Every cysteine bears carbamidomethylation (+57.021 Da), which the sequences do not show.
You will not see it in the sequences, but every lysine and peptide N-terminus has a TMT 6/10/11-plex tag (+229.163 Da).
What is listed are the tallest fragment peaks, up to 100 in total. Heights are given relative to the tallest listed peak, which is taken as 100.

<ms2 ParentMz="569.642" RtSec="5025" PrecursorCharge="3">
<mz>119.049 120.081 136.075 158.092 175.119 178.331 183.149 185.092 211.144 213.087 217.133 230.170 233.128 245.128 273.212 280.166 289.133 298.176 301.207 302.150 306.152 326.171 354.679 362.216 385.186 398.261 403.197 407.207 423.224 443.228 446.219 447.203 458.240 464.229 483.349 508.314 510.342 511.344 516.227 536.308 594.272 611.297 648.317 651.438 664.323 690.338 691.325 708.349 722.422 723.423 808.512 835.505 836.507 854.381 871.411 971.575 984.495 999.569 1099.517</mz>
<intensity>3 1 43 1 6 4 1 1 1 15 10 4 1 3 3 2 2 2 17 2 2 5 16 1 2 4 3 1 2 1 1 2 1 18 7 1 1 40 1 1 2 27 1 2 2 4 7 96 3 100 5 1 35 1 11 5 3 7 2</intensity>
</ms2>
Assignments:
m/z 120.081: imm. F
m/z 136.075: imm. Y
m/z 158.092: y1-NH3
m/z 175.119: y1
m/z 183.149: PL-CO internal
m/z 185.092: PD-CO internal
m/z 211.144: PL internal
m/z 213.087: PD internal
m/z 217.133: PF-CO internal
m/z 230.170: whole tag
m/z 245.128: PF internal
m/z 273.212: a1
m/z 289.133: y2-NH3
m/z 301.207: b1
m/z 302.150: PFG internal
m/z 306.152: y5 2+
m/z 326.171: LPD internal
m/z 354.679: y6 2+
m/z 398.261: b2
m/z 403.197: PFGT internal
m/z 407.207: y3
m/z 423.224: PLPD internal
m/z 446.219: y4-H2O
m/z 447.203: y4-NH3
m/z 464.229: y4
m/z 483.349: a3
m/z 511.344: b3
m/z 536.308: PLPDL internal
m/z 594.272: y5-NH3
m/z 611.297: y5
m/z 690.338: y6-H2O
m/z 691.325: y6-NH3
m/z 708.349: y6
m/z 723.423: b5
m/z 808.512: a6
m/z 836.507: b6
m/z 854.381: y7-NH3
m/z 871.411: y7
m/z 971.575: a7
m/z 984.495: y8
m/z 999.569: b7
m/z 1099.517: y9
Likeliest peptide: APLPDLYPFGTMR, probability 99%
Modifications: only the fixed ones
Elemental formula: C77[13C]4H124N17[15N]O20S
Intensity explained: 95%
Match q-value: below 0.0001
Protein match: Probable ATP-dependent RNA helicase DDX17 (DDX17, Q92841)
Position in protein: 69-81
Observed mass: 1705.904 Da

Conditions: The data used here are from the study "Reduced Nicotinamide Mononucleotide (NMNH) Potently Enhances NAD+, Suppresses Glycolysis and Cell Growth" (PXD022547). Sample: Homo sapiens. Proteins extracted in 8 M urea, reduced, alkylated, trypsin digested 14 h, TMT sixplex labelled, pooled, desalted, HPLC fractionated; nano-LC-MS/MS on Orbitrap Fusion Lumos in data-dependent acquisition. Sample details: material: cultured cells. The protein sample was treated with trypsin for digestion. MS/MS on Orbitrap Fusion Lumos, fragmentation by HCD.